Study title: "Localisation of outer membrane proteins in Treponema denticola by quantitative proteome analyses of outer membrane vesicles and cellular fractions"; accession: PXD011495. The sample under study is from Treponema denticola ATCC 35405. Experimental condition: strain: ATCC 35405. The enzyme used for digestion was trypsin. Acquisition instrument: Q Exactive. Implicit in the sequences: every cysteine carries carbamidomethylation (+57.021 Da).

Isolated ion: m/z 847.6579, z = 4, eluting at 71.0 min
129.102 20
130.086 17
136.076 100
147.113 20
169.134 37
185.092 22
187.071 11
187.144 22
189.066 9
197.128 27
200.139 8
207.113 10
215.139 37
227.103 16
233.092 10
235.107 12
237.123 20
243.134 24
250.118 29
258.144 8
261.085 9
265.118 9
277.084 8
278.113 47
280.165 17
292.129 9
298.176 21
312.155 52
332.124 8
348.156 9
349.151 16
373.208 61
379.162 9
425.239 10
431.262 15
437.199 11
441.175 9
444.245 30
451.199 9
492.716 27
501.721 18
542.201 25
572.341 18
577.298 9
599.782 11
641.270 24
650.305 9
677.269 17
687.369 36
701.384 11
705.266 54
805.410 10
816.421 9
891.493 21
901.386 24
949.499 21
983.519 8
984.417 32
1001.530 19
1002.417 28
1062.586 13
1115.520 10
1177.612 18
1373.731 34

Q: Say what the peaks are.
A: 147.113 [y1 +K] | 373.208 [y3 +PE] | 444.245 [y4 +A] | 572.341 [y5 +K] | 701.384 [y6 +E] | 949.499 [y8 +TF] | 1062.586 [y9 +L] | 1177.612 [y10 +D] | 1373.731 [y12 +PV] | 687.369 [y12(2+)] | 277.084 [b2 +M[Oxidation]E] | 542.201 [b5 +GAH] | 705.266 [b6 +Y] | 901.386 [b8 +PV] | 451.199 [b8(2+)] | 501.721 [b9(2+) +T] | 1115.520 [b10 +I] | 129.102 [y1-H2O] | 130.086 [y1-NH3] | 258.144 [y2-H2O] | 641.270 [b6-CH4SO] | 984.417 [b9-H2O] | 492.716 [b9-H2O(2+)] | 599.782 [b11-H2O(2+)] | 650.305 [b12-H2O(2+)] | 677.269 [a6] | 169.134 [internal-PV-CO] | 187.071 [internal-EG] | 187.144 [internal-TI-CO] | 197.128 [internal-PV] | 200.139 [internal-KA] | 207.113 [internal-YA-CO] | 215.139 [internal-TI] | 227.103 [internal-EP] | 235.107 [internal-YA] | 237.123 [internal-TY-CO] | 250.118 [internal-YN-CO] | 265.118 [internal-TY] | 278.113 [internal-YN] | 280.165 [internal-PVT-H2O] | 292.129 [internal-YAG] | 298.176 [internal-PVT] | 312.155 [internal-PVD] | 349.151 [internal-NYA] | 379.162 [internal-TYN] | 425.239 [internal-PVDL] | 441.175 [internal-YNY] | 136.076 [imm. Y]

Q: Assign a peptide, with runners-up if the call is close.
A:
  M[Oxidation]EGAHYPVTITTYNYAGEPVDLTFEKAPEK (confidence 99%)

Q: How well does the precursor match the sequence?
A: Theory gives m/z 847.6577; the error is then +0.2 ppm.

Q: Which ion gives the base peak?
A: The peak at m/z 136.076 belongs to imm. Y, i.e. the immonium ion of tyrosine.

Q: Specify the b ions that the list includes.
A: b2, b5, b6, b8, b9 and b10.

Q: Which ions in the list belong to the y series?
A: y1, y3, y4, y5, y6, y8, y9, y10 and y12.